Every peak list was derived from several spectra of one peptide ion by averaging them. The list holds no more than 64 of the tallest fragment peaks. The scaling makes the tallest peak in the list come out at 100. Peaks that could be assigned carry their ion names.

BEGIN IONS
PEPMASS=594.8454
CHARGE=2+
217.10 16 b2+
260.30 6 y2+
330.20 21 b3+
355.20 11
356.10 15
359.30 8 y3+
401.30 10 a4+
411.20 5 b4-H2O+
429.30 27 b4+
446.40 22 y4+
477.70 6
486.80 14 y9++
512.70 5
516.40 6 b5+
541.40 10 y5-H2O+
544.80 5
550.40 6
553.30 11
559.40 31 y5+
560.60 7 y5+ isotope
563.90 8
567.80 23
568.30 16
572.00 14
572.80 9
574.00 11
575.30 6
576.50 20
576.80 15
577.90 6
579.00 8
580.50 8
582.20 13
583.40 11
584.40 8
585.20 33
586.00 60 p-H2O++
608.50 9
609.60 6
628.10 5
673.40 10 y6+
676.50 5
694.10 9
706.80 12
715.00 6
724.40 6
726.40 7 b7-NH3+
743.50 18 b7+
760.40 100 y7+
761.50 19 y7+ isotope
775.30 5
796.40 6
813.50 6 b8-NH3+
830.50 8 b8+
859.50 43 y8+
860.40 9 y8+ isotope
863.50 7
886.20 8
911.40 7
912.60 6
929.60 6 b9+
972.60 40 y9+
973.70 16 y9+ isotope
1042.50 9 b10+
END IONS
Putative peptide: SELVSNISVLK 99%
Protein: Structural maintenance of chromosomes protein 4 (cut3, P41004) | Organism: Schizosaccharomyces pombe | Order not shown by the fragments: S1-E2

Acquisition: Species sampled: Schizosaccharomyces pombe. Precursors were fragmented using CID. MS2 resolution: low (0.5 m/z tolerance).